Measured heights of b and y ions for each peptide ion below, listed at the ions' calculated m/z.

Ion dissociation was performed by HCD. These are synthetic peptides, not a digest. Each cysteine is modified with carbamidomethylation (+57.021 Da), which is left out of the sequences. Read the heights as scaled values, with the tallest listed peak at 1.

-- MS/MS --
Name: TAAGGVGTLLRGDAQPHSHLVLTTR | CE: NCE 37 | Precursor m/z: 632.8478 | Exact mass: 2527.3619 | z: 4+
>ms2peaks
173.092:1.00 b2
175.119:0.23 y1
244.129:0.10 b3
276.167:0.04 y2
377.214:0.09 y3
420.259:0.08 y7++
463.775:0.09 y8++
490.298:0.17 y4
532.304:0.07 y9++
563.304:0.06 y15+++
580.830:0.42 y10++
589.367:0.36 y5
647.341:0.02 b20+++
672.376:0.05 y18+++
680.378:0.14 y12++
691.383:0.24 y19+++
702.451:0.34 y6
737.892:0.02 y13++
743.413:0.18 y21+++
762.421:0.39 y22+++
766.402:0.06 y14++
785.424:0.02 b24+++
786.100:0.53 y23+++
809.779:0.06 y24+++
839.510:0.37 y7
900.995:0.03 y16++
926.542:0.53 y8
957.537:0.03 y17++
1008.061:0.03 y18++
1036.572:0.13 y19++
1063.601:0.11 y9
1143.127:0.03 y22++
1160.653:0.17 y10
1169.627:0.04 b13

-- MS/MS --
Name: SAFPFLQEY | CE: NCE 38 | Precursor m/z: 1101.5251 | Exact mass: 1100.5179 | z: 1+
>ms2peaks
159.076:0.26 b2
182.081:1.00 y1
306.145:0.64 b3
311.124:0.07 y2
403.198:0.51 b4
439.182:0.11 y3
550.266:0.11 b5
552.266:0.03 y4
663.350:0.03 b6
796.388:0.07 y6

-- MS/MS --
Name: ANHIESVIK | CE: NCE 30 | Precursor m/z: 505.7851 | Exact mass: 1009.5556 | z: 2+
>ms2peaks
147.113:0.59 y1
186.087:0.09 b2
260.197:0.29 y2
323.146:0.40 b3
359.265:0.03 y3
413.245:1.00 y7++
436.230:0.14 b4
446.297:0.11 y4
470.267:0.23 y8++
565.273:0.12 b5
575.340:0.30 y5
652.305:0.14 b6
688.424:0.50 y6
751.373:0.22 b7
825.483:0.22 y7
864.457:0.06 b8

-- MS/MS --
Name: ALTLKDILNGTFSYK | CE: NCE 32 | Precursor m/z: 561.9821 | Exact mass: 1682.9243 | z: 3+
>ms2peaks
147.113:0.17 y1
185.128:0.42 b2
199.108:0.02 y3++
286.176:0.13 b3
310.176:0.18 y2
397.208:0.31 y3
399.260:0.06 b4
544.277:0.41 y4
642.382:0.38 b6
643.343:0.48 y11++
645.324:0.18 y5
699.885:0.14 y12++
702.346:0.66 y6
750.409:0.53 y13++
755.466:0.69 b7
816.389:1.00 y7
868.550:0.11 b8
929.473:0.29 y8
1042.557:0.12 y9
1157.584:0.29 y10
1285.679:0.09 y11

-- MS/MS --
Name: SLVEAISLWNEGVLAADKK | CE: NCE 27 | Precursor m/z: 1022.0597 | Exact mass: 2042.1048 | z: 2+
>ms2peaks
147.113:0.08 y1
201.123:0.23 b2
275.208:0.27 y2
300.192:0.20 b3
390.235:0.13 y3
429.234:0.18 b4
461.272:0.28 y4
500.271:0.70 b5
532.309:0.23 y5
613.356:0.31 b6
645.393:0.26 y6
700.388:0.18 b7
715.886:0.06 y13++
744.461:0.03 y7
772.428:0.09 y14++
801.483:0.27 y8
807.946:0.12 y15++
813.472:0.09 b8
872.467:0.20 y16++
922.002:0.20 y17++
930.525:0.15 y9
978.544:0.04 y18++
999.551:0.09 b9
1044.568:0.47 y10
1230.648:0.86 y11
1242.636:0.09 b11
1343.732:0.37 y12
1398.726:0.03 b13
1430.764:1.00 y13
1511.810:0.04 b14
1543.848:0.25 y14
1614.885:0.13 y15
1743.928:0.09 y16
1768.912:0.04 b17